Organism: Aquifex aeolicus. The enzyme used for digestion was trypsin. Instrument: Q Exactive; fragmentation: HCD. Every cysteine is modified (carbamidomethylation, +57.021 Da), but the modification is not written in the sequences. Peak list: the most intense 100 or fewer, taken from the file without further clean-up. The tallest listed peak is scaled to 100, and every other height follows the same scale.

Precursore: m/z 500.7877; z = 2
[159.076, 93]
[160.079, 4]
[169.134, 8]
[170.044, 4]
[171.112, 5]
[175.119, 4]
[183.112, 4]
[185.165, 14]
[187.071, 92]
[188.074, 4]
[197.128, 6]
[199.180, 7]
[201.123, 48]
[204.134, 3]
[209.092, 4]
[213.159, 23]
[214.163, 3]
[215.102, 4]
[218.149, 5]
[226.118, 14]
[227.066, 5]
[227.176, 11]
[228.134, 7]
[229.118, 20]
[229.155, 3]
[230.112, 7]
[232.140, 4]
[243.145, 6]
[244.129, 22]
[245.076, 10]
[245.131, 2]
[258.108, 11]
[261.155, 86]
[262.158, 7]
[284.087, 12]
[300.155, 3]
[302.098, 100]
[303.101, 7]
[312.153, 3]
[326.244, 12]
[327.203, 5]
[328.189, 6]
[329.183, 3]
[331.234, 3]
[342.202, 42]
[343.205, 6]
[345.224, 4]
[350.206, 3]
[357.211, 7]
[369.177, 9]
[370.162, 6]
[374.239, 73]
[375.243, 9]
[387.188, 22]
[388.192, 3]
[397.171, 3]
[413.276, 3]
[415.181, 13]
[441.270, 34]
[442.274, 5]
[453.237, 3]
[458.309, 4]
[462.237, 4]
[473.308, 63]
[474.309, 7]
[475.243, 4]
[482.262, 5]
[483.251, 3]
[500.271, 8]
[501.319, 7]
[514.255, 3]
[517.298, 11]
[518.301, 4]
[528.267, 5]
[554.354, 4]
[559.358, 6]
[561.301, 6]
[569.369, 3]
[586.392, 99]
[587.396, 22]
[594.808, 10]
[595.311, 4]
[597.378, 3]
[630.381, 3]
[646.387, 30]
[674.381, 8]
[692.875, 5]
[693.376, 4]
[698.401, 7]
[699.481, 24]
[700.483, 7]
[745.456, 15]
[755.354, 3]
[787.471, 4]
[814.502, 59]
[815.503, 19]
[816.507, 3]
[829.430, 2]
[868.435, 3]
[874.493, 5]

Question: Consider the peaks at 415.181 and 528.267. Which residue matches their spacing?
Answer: They sit 113.086 apart, and that matches leucine or isoleucine (L/I) (residue mass 113.084).

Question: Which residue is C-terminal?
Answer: Lysine [K].

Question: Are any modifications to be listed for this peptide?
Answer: Nope.

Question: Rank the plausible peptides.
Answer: GEDILVINK, almost certain, 99%

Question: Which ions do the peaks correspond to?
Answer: 159.076 a2, 160.079 a2 isotope, 185.165 internal LV-CO, 187.071 b2, 188.074 b2 isotope, 199.180 internal IL-CO, 201.123 internal DI-CO, 213.159 internal LV, 214.163 internal LV isotope, 227.066 internal ED-H2O, 227.176 internal IL, 228.134 internal IN, 229.118 internal DI, 243.145 y2-H2O, 244.129 y2-NH3, 245.076 internal ED, 245.131 y2-NH3 isotope, 261.155 y2, 262.158 y2 isotope, 284.087 b3-H2O, 302.098 b3, 303.101 b3 isotope, 326.244 internal ILV, 327.203 internal VIN, 342.202 internal DIL, 343.205 internal DIL isotope, 357.211 y3-NH3, 374.239 y3, 375.243 y3 isotope, 387.188 a4, 388.192 a4 isotope, 397.171 b4-H2O, 415.181 b4, 441.270 internal DILV, 442.274 internal DILV isotope, 473.308 y4, 474.309 y4 isotope, 500.271 a5, 528.267 b5, 569.369 y5-NH3, 586.392 y5, 587.396 y5 isotope, 699.481 y6, 700.483 y6 isotope, 814.502 y7, 815.503 y7 isotope, 816.507 y7 2nd isotope
Another precursor seems to contribute: IPVKGEDEIGELAK/3 at m/z 499.94, with 218.149 y2, 331.234 y3, 517.298 y5, 630.381 y6, 868.435 b8